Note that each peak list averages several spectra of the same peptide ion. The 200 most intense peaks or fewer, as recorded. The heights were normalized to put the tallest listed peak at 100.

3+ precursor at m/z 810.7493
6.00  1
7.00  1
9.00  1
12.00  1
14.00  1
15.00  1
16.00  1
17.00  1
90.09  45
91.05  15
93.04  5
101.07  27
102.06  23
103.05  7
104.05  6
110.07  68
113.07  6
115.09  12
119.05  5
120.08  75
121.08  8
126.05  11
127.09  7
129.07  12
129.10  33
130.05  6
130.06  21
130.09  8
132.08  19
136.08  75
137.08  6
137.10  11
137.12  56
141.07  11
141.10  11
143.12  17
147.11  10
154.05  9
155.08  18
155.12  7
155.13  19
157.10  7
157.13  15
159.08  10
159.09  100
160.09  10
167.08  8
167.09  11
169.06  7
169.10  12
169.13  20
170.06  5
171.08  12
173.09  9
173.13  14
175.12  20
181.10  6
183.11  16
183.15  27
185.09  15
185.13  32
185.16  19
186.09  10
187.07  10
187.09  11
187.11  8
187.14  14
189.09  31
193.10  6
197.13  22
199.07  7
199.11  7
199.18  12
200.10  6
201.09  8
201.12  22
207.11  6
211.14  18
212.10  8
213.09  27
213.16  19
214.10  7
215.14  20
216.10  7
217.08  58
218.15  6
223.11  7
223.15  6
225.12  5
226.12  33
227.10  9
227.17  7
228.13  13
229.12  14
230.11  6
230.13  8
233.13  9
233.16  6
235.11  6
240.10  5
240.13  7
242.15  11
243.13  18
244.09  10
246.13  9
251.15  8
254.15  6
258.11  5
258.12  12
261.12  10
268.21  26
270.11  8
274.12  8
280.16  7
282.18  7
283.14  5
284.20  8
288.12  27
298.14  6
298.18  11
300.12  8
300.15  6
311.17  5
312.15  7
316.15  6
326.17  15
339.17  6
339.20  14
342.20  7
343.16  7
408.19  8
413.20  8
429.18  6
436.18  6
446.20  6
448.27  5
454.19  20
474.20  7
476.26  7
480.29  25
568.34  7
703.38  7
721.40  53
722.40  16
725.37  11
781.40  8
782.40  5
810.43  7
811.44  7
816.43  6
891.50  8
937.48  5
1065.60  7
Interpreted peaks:
ion	m/z
y1	155.13
y2	268.21
y4	480.29
y7	721.40
y9	891.50
b2	217.08
b3	288.12
b4	474.20
y1-H2O	137.12
y7-H2O	703.38
b2-H2O	199.07
b3-H2O	270.11
a2	189.09
a4	446.20
int AVG	228.13
int SPD	300.12
int PDL	326.17
int PGSP	339.17
int PQL	339.20
int SPDL	413.20
int PGSPD	454.19
int PQLH	476.26
imm. Q	101.07
imm. E	102.06
imm. H	110.07
imm. F	120.08
imm. W	159.09
imm. F iso1	121.08
imm. W iso1	160.09
y7 iso1	722.40
Interpretation: SEAWWPQLHSFAVGLPGSPDLK(+8.01) - 0.90
Bond coverage: 8 of 21
Taxon: Escherichia coli
Order not shown by the fragments: S1-E2, W5-V13, G14-L15, P16-S18, P19-D20

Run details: Sampled organism(s): Escherichia coli. Fragmentation mode: HCD.